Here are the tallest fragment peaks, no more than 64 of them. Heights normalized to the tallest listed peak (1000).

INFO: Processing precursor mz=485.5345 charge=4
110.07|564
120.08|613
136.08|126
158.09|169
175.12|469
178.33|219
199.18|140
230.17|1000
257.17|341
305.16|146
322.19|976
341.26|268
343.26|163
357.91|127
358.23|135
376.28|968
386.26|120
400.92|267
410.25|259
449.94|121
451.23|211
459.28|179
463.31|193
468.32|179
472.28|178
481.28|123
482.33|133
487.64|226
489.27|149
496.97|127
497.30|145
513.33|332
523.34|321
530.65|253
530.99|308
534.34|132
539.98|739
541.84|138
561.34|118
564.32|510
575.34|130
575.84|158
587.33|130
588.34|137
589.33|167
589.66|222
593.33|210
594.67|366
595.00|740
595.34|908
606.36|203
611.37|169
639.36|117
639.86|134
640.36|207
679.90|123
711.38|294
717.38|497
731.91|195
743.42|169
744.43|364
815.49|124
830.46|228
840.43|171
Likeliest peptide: (+229.16)-LRENK(+229.16)EFLEFR - 99%
PTMs: a TMT 6/10/11-plex tag on the N-terminus and a TMT 6/10/11-plex tag on K5 | Theoretical neutral mass: 1938.1093 Da | Matched intensity: 39% | Cleavages seen: 7 of 10 | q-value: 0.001
Explained peaks:
120.08 F immonium
158.09 y1-NH3
175.12 y1
230.17 whole tag
305.16 y2-NH3
322.19 y2
343.26 b1
410.25 b6 3+
451.23 y3
459.28 b7 3+
481.28 precursor-NH3 4+
482.33 b2-NH3
496.97 b8 3+
497.30 b8 3+ isotope
539.98 b9 3+
541.84 b5-NH3 2+
564.32 y4
606.36 b6-NH3 2+
611.37 b3-NH3
679.90 b7-NH3 2+
711.38 y5
840.43 y6

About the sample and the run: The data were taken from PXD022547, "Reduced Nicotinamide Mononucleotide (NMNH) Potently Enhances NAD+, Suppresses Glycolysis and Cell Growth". The sample derives from Homo sapiens. The sample: material: cultured cells. Proteolysis was carried out with trypsin. Setup: Orbitrap Fusion Lumos, HCD.